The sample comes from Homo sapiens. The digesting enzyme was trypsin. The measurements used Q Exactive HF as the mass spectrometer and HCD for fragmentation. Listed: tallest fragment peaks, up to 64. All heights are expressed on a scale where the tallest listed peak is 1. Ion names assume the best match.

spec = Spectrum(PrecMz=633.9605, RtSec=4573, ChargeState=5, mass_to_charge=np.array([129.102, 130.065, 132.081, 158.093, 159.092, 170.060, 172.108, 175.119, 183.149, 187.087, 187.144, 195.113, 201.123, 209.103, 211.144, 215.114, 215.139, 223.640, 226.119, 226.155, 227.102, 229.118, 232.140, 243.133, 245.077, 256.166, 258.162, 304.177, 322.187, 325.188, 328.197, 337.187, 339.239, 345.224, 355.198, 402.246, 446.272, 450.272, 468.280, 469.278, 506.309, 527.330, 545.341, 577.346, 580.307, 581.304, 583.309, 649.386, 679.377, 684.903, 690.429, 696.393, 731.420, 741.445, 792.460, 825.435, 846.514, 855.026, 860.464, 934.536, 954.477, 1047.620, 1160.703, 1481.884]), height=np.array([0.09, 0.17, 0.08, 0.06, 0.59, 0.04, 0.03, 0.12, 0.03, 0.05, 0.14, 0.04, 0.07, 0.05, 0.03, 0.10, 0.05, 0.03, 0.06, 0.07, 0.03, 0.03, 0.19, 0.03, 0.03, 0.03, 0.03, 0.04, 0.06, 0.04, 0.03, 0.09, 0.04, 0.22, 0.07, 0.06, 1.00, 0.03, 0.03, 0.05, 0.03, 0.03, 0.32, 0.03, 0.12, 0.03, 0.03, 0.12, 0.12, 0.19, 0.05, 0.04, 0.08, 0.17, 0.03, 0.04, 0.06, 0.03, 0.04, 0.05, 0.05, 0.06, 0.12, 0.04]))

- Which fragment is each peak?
  y1 175.119
y2 232.140
y3 345.224
y4 446.272
y4++ 223.640
y5 545.341
y6 731.420
y7 860.464
b2 226.155
b3 355.198
b5 580.307
b6 679.377
b7 792.460
b9 934.536
b10 1047.620
b11 1160.703
b12++ 649.386
b13++ 684.903
b14 1481.884
b14++ 741.445
b16++ 846.514
y1-NH3 158.093
y2-NH3 215.114
y3-NH3 328.197
y5-H2O 527.330
b3-H2O 337.187
internal LP-CO 183.149
internal TI-CO 187.144
internal VT 201.123
internal HA 209.103
internal LP 211.144
internal TI 215.139
internal PQ 226.119
internal PE 227.102
internal DL 229.118
internal LE 243.133
internal ED 245.077
internal LAA 256.166
internal LHA 322.187
internal PQV 325.188
internal PLK 339.239
internal PLKE 468.280
internal PLKED 583.309
internal PLKEDL 696.393
immonium W 159.092

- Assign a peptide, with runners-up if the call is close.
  {"KPEPQVLAALLHALPLKEDLEEWVTIGR": 0.99}

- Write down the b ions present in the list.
  b2, b3, b5, b6, b7, b9, b10, b11, b12, b13, b14 and b16.

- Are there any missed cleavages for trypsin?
  The peptide has 1, after K17.

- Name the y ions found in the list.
  y1, y2, y3, y4, y5, y6 and y7.

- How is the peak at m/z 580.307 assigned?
  Peak at m/z 580.307, assigned b5: the first 5 residues (KPEPQ), charge 1+.